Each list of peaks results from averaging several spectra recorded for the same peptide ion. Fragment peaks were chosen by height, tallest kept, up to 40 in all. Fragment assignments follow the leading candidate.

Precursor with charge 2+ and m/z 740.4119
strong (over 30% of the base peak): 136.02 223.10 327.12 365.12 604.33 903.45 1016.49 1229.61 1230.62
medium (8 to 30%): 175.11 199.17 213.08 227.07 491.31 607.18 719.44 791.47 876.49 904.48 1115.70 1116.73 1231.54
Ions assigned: y4 = 491.31, y5 = 604.33, y6 = 719.44, y8 = 903.45, y9 = 1016.49, y10 = 1115.70, y11 = 1229.61, b3 = 365.12, b8 = 876.49, a2 = 223.10, y8 M+1 = 904.48, y10 M+1 = 1116.73, y11 M+1 = 1230.62
Likeliest peptide: HLNVIIADINTEK - 0.99
Elemental formula: C65H110N18O21 | Monoisotopic mass: 1478.8093 Da | Order not fixed by the main ion series: H1-L2, I6-A7, N10-K13

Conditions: This one is from Zea mays. Method used for fragmentation: HCD. Low-resolution MS/MS; allow 0.5 m/z on fragment masses.